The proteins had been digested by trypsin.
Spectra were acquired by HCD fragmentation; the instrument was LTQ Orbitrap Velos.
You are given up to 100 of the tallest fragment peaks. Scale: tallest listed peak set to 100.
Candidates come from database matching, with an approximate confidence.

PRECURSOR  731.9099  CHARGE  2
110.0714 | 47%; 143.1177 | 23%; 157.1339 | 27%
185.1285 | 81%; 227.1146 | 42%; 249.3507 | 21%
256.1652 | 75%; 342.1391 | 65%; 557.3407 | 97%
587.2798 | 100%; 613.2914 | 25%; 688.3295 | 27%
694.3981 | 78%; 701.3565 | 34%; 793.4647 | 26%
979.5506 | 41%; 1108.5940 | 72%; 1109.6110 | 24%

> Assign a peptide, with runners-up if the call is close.
- LAAVEWVHPTAIR - 99%

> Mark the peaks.
  557.3407 y5
  694.3981 y6 +H
  793.4647 y7 +V
  979.5506 y8 +W
  1108.5940 y9 +E
  185.1285 b2 +LA
  256.1652 b3 +A
  157.1339 a2
  110.0714 Imm-H

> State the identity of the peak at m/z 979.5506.
m/z 979.5506: y8, the last 8 residues (WVHPTAIR), charge 1+.